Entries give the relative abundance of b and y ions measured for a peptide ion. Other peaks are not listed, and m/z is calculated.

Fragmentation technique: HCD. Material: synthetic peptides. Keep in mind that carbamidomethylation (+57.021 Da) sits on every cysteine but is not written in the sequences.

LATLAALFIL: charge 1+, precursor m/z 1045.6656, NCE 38
185.128: I = 692 (b(2))
245.186: I = 84 (y(2))
286.176: I = 1000 (b(3))
399.260: I = 157 (b(4))
470.297: I = 289 (b(5))
541.334: I = 271 (b(6))
932.582: I = 203 (y(9))

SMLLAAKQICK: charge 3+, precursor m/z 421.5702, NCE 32
147.113: I = 574 (y(1))
219.080: I = 503 (b(2))
307.143: I = 1000 (y(2))
332.164: I = 89 (b(3))
338.694: I = 144 (y(5)^2+)
358.212: I = 32 (b(7)^2+)
374.213: I = 262 (y(6)^2+)
409.731: I = 754 (y(7)^2+)
420.228: I = 294 (y(3))
422.241: I = 157 (b(8)^2+)
466.273: I = 653 (y(8)^2+)
522.815: I = 324 (y(9)^2+)
548.286: I = 362 (y(4))
587.322: I = 35 (b(6))
588.336: I = 44 (y(10)^2+)
676.381: I = 318 (y(5))
747.418: I = 465 (y(6))
818.455: I = 888 (y(7))
931.539: I = 145 (y(8))

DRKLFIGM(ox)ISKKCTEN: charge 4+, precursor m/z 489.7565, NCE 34
133.061: I = 1000 (y(1))
200.619: I = 9 (b(3)^2+)
257.161: I = 140 (b(4)^2+)
272.135: I = 66 (b(2))
326.513: I = 22 (b(8)^3+)
330.695: I = 170 (b(5)^2+)
363.151: I = 10 (y(3))
387.237: I = 139 (b(6)^2+)
390.189: I = 16 (y(6)^2+)
393.218: I = 63 (b(10)^3+)
400.230: I = 284 (b(3))
415.748: I = 116 (b(7)^2+)
489.266: I = 560 (b(8)^2+)
513.314: I = 186 (b(4))
531.958: I = 38 (b(13)^3+)
545.807: I = 59 (b(9)^2+)
563.765: I = 25 (y(9)^2+)
565.641: I = 53 (b(14)^3+)
589.324: I = 77 (b(10)^2+)
592.276: I = 294 (y(10)^2+)
608.655: I = 94 (b(15)^3+)
648.818: I = 148 (y(11)^2+)
651.277: I = 68 (y(5))
660.383: I = 193 (b(5))
717.419: I = 46 (b(12)^2+)
722.352: I = 56 (y(12)^2+)
773.467: I = 59 (b(6))
779.372: I = 48 (y(6))
830.488: I = 30 (b(7))
866.404: I = 52 (y(7))
977.524: I = 21 (b(8))

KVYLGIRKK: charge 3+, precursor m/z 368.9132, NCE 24
147.113: I = 84 (y(1))
228.171: I = 20 (b(2))
301.211: I = 29 (y(5)^2+)
357.753: I = 81 (y(6)^2+)
391.234: I = 22 (b(3))
431.309: I = 22 (y(3))
439.285: I = 603 (y(7)^2+)
479.813: I = 224 (b(8)^2+)
488.819: I = 1000 (y(8)^2+)
504.318: I = 11 (b(4))
544.393: I = 16 (y(4))
561.340: I = 12 (b(5))
601.414: I = 209 (y(5))
714.498: I = 128 (y(6))
830.525: I = 43 (b(7))
877.562: I = 22 (y(7))

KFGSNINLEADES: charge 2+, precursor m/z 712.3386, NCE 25
106.050: I = 85 (y(1))
235.092: I = 228 (y(2))
350.119: I = 272 (y(3))
421.157: I = 202 (y(4))
437.743: I = 155 (b(8)^2+)
502.264: I = 225 (b(9)^2+)
534.267: I = 79 (b(5))
537.783: I = 145 (b(10)^2+)
550.199: I = 158 (y(5))
595.296: I = 602 (b(11)^2+)
647.351: I = 528 (b(6))
659.817: I = 324 (b(12)^2+)
663.283: I = 111 (y(6))
761.394: I = 486 (b(7))
777.326: I = 69 (y(7))
874.478: I = 812 (b(8))
1003.521: I = 1000 (b(9))
1074.558: I = 736 (b(10))
1189.585: I = 619 (b(11))

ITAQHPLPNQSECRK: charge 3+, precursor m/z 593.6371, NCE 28
147.113: I = 126 (y(1))
215.139: I = 318 (b(2))
340.163: I = 56 (y(5)^2+)
381.219: I = 96 (b(7)^2+)
404.193: I = 50 (y(6)^2+)
414.235: I = 61 (b(4))
463.245: I = 61 (y(3))
486.767: I = 81 (b(9)^2+)
509.740: I = 659 (y(8)^2+)
551.294: I = 307 (b(5))
566.282: I = 59 (y(9)^2+)
592.287: I = 143 (y(4))
614.809: I = 1000 (y(10)^2+)
648.346: I = 83 (b(6))
679.319: I = 269 (y(5))
683.338: I = 595 (y(11)^2+)
738.849: I = 99 (b(13)^2+)
747.368: I = 188 (y(12)^2+)
761.430: I = 239 (b(7))
782.886: I = 864 (y(13)^2+)
807.378: I = 161 (y(6))
833.410: I = 947 (y(14)^2+)
921.421: I = 79 (y(7))
972.526: I = 88 (b(9))
1018.473: I = 303 (y(8))
1228.610: I = 156 (y(10))

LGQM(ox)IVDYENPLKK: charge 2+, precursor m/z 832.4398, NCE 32
147.113: I = 137 (y(1))
171.113: I = 106 (b(2))
275.208: I = 334 (y(2))
299.171: I = 697 (b(3))
388.292: I = 39 (y(3))
446.207: I = 717 (b(4))
485.345: I = 657 (y(4))
559.291: I = 181 (b(5))
599.388: I = 323 (y(5))
658.359: I = 118 (b(6))
683.358: I = 99 (y(11)^2+)
728.430: I = 152 (y(6))
773.386: I = 69 (b(7))
775.898: I = 64 (y(13)^2+)
891.493: I = 389 (y(7))
936.450: I = 24 (b(8))
1006.520: I = 829 (y(8))
1065.492: I = 35 (b(9))
1105.589: I = 1000 (y(9))
1179.535: I = 43 (b(10))
1218.673: I = 432 (y(10))
1365.708: I = 94 (y(11))

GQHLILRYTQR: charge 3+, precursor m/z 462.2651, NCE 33
175.119: I = 119 (y(1))
186.087: I = 103 (b(2))
303.178: I = 17 (y(2))
323.146: I = 85 (b(3))
404.225: I = 43 (y(3))
418.741: I = 125 (y(6)^2+)
436.230: I = 39 (b(4))
475.283: I = 450 (y(7)^2+)
531.825: I = 893 (y(8)^2+)
567.289: I = 96 (y(4))
600.354: I = 1000 (y(9)^2+)
605.838: I = 21 (b(10)^2+)